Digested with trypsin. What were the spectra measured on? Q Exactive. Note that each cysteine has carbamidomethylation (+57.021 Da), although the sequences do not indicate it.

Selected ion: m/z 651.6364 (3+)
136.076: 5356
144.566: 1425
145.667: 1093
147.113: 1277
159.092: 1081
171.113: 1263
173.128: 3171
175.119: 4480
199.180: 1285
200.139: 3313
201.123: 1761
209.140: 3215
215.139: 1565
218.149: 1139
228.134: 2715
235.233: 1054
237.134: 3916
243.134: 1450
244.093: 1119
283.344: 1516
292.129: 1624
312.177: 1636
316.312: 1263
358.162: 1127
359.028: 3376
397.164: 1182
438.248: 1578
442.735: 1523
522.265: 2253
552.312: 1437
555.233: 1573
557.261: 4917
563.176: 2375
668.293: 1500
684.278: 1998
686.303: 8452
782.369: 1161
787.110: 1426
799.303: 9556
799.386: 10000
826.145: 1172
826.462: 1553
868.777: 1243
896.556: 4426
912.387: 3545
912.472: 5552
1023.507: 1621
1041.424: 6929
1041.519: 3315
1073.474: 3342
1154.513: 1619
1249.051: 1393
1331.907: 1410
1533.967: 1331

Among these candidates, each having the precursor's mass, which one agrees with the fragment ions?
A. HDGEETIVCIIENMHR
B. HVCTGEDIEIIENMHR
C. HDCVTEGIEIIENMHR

Choice B (HVCTGEDIEIIENMHR).

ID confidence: almost certain
Peak labels: 175.119 [y1], 209.140 [a2], 215.139 [internal IE-CO], 237.134 [b2], 243.134 [internal IE], 244.093 [internal EN], 312.177 [y2], 358.162 [internal EDI], 397.164 [b3], 555.233 [b5], 557.261 [y4], 668.293 [y5-H2O], 684.278 [b6], 686.303 [y5], 799.303 [b7], 799.386 [y6], 912.387 [b8], 912.472 [y7], 1023.507 [y8-H2O], 1041.424 [b9], 1041.519 [y8], 1154.513 [b10]